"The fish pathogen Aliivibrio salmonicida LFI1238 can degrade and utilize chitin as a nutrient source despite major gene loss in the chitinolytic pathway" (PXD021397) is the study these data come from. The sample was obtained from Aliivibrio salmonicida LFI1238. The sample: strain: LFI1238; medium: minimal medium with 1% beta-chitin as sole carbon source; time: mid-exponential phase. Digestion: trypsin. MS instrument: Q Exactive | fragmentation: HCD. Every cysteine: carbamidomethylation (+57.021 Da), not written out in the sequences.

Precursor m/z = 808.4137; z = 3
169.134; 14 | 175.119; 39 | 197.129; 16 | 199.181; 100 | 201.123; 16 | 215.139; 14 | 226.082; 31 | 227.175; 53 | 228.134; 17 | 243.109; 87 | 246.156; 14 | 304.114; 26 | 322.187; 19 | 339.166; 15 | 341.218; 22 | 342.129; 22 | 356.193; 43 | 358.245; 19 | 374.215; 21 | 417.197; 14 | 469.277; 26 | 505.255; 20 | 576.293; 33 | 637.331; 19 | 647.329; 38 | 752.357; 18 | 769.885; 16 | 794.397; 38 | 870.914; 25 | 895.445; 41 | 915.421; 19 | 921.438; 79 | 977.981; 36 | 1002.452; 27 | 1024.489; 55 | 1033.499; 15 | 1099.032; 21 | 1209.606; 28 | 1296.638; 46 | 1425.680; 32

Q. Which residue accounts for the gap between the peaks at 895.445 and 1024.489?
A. The interval measures 129.044 and matches glutamate (E), residue mass 129.043.

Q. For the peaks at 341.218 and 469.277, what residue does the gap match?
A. A residue mass of 128.059, that of glutamine (Q), matches the observed gap of 128.059.

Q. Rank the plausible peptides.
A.
1) LLNQITSDIESGKETFAAMAQR | confident

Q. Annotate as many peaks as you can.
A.
mz,ion
175.12,y1
197.13,internal-IT-H2O
199.18,a2
215.14,internal-IT
227.18,b2
228.13,internal-LN
243.11,internal-NQ
304.11,internal-TSD
341.22,b3
356.19,internal-LNQ
374.22,y3
417.20,internal-ITSD
469.28,b4
505.26,y4
576.29,y5
647.33,y6
769.89,y14 2+
794.40,y7
870.91,y16 2+
895.45,y8
921.44,y17 2+
977.98,y18 2+
1024.49,y9
1033.50,y19-NH3 2+
1099.03,y20 2+
1209.61,y11
1296.64,y12
1425.68,y13

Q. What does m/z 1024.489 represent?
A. The ion y9 accounts for m/z 1024.489: the last 9 residues (ETFAAMAQR), charge 1+.